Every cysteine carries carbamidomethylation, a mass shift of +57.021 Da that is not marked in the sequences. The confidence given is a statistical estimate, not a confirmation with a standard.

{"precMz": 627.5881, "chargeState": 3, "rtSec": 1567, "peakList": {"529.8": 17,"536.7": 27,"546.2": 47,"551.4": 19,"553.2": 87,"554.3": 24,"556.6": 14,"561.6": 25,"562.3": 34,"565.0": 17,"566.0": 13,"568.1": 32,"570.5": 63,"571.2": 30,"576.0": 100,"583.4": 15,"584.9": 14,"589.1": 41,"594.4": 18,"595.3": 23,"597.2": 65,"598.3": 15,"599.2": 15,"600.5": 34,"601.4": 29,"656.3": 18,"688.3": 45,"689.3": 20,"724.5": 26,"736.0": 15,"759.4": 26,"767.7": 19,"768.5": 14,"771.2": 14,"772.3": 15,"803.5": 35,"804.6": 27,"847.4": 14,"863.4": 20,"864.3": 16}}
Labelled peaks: [(546.2, "y4"), (571.2, "b5"), (597.2, "b10(2+)"), (688.3, "y6"), (689.3, "y6 iso1"), (724.5, "y12(2+)"), (759.4, "y7"), (803.5, "y14(2+)"), (847.4, "b7")]
Putative peptide: DCASHFEQM[+15.9949]AAASM[+15.9949]HR (confident)
Modifications: oxidation on M9 and oxidation on M14 | Error: +1.3 ppm | Intensity explained: 27% | Backbone bonds with an ion: 7 of 15 | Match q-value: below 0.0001 | Organism: Homo sapiens | Observed mass: 1879.742 Da

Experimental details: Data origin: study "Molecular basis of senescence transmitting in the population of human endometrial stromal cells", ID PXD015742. Sample origin: Homo sapiens. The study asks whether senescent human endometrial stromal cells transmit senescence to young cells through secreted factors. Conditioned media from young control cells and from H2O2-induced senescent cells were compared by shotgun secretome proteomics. Sample conditions: strain: endometrial stromal cells from menstrual blood; material: conditioned medium (secretome); treatment: sublethal H2O2 oxidative stress (senescent); time: 7 days after oxidative stress; medium: serum-free DMEM/F12, 16 h conditioning. Proteolysis was carried out with trypsin. The instrument used was LTQ Orbitrap Velos. Low-resolution MS/MS; allow 0.5 m/z on fragment masses.